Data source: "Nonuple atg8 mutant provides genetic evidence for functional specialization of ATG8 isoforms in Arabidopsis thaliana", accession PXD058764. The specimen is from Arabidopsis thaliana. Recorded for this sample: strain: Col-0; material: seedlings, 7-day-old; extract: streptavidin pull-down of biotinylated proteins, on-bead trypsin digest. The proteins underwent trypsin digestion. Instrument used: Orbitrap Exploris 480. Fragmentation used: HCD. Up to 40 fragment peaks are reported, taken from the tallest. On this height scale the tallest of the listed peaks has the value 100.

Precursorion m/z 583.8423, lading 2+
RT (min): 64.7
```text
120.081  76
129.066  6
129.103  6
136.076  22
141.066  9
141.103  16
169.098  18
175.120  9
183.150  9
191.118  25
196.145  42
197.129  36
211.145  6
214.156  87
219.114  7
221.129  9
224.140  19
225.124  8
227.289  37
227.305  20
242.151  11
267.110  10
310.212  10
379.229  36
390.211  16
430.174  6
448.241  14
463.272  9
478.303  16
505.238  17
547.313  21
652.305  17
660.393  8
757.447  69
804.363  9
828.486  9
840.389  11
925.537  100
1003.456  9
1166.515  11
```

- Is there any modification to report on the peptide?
  No modification to report.

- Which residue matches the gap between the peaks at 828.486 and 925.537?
  gap=97.051; residue=proline (P); residue mass=97.053

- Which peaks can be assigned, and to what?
  448.24 is y4, 547.31 is y5 +V, 660.39 is y6 +I, 757.45 is y7 +P, 379.23 is y7^2, 828.49 is y8 +A, 925.54 is y9 +P, 463.27 is y9^2, 242.15 is b2 +QL, 129.10 is y1-H2O, 224.14 is b2-H2O, 225.12 is b2-NH3, 214.16 is a2, 141.10 is int PA-CO, 169.10 is int PA, 183.15 is int LP-CO, 211.15 is int LP, 310.21 is int PIV, 478.30 is int PAPIV

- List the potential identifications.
  - QLPAPIVSVDK [99%]

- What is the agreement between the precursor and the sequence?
  Calculation gives m/z 583.8426, hence an error of -0.5 ppm.

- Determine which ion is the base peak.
  The peak at m/z 925.537 is y9: the last 9 residues (PAPIVSVDK), charge 1+.

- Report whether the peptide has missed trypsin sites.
  No site was missed.